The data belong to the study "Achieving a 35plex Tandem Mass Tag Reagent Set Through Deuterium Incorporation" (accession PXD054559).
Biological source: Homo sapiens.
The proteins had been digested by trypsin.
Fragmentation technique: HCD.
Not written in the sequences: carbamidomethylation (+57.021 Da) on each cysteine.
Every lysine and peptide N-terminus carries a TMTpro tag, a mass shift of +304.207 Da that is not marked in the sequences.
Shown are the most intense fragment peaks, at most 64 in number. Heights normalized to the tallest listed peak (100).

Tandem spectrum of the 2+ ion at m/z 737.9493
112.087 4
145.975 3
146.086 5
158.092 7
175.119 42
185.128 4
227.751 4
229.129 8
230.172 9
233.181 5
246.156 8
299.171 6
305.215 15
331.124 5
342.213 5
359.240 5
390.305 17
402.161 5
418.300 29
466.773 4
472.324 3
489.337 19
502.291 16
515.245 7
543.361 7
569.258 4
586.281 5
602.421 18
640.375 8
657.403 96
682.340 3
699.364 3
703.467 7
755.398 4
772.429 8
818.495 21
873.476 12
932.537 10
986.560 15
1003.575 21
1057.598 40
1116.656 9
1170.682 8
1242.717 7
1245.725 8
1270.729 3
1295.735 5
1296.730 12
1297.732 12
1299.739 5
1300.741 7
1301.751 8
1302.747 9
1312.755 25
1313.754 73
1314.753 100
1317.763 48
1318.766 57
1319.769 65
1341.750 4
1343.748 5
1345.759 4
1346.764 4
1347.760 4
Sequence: IALTDNALIAR
P(correct): 99%
Mods: only the fixed ones; Molecular formula: C59[13C]7H116N16[15N]2O19; Calculated monoisotopic mass: 1473.8840 Da; Bonds covered: 10 of 10; Protein's organism: Homo sapiens; Order not shown by the fragments: none
Peak labels:
  175.119 y_1
  246.156 y_2
  359.240 y_3
  472.324 y_4
  543.361 y_5
  657.403 y_6
  772.429 y_7
  873.476 y_8
  986.560 y_9
  1057.598 y_10
  418.300 b_1
  489.337 b_2
  602.421 b_3
  703.467 b_4
  818.495 b_5
  932.537 b_6
  1003.575 b_7
  1116.656 b_8
  158.092 y_1-NH3
  229.129 y_2-NH3
  342.213 y_3-NH3
  640.375 y_6-NH3
  755.398 y_7-NH3
  390.305 a_1
  185.128 internal AL
  299.171 internal NAL
  331.124 internal TDN
  402.161 internal TDNA
  112.087 imm. R-NH3
  305.215 intact tag